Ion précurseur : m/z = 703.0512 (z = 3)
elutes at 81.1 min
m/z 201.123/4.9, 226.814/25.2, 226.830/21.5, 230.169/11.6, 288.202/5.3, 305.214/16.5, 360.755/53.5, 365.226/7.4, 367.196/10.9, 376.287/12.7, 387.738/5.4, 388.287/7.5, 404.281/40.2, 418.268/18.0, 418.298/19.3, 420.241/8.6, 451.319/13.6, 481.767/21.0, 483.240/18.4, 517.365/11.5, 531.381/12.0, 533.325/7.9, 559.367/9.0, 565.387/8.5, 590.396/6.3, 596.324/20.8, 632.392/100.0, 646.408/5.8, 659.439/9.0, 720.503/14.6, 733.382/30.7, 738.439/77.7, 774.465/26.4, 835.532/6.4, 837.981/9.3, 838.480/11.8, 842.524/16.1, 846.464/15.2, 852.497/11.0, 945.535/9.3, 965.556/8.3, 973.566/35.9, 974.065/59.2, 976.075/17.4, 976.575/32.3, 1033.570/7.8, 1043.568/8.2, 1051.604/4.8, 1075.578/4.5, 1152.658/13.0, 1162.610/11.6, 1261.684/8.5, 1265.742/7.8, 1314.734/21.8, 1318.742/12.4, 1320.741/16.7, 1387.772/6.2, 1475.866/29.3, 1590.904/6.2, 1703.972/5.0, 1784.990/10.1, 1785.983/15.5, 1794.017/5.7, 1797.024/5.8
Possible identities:
* [TMTpro]-ILQDMGAEVIHLGHNR	0.99
Modifications: a TMTpro tag on the N-terminus; Formula: C85[13C]7H152N26[15N]2O26S; Explained intensity: 20%; Cleavages seen: 10 of 15; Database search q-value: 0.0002; Protein match: Fused isobutyryl-CoA mutase (icmF, Q6MLZ8); Species: Bdellovibrio bacteriovorus; Residues the ladder does not order: M5-A7, G13-R16
Assignments: cleaved tag at 305.214, y6++ at 367.196, b1 at 418.298, y4 at 483.240, b2 at 531.381, y5 at 596.324, b3 at 659.439, y6 at 733.382, b4 at 774.465, y7 at 846.464, y8 at 945.535, b7 at 1033.570, b8 at 1162.610, b9 at 1261.684
Apparently also in the isolation window: [TMTpro]-VLDPLLTTDDLRK[TMTpro]/3 at m/z 703.09, with y1 at 451.319, b2 at 517.365, b3 at 632.392, y3 at 720.503, y4 at 835.532, b5 at 842.524, y6 at 1051.604, y7 at 1152.658, y8 at 1265.742, y10 at 1475.866, y11 at 1590.904, y12 at 1703.972

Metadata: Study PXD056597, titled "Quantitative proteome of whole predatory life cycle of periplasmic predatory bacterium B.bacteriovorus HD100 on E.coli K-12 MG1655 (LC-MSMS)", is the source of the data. Sample from Bdellovibrio bacteriovorus HD100. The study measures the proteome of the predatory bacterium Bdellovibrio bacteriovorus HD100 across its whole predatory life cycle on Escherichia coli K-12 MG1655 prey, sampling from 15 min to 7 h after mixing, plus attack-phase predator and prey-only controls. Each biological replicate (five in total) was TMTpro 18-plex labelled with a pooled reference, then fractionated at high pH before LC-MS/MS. The sample: strain: HD100 and K-12 MG1655; material: cell pellet; genotype: wild type; medium: Ca/HEPES buffer. Proteins were proteolysed with trypsin. The measurements were made on Orbitrap Fusion Lumos.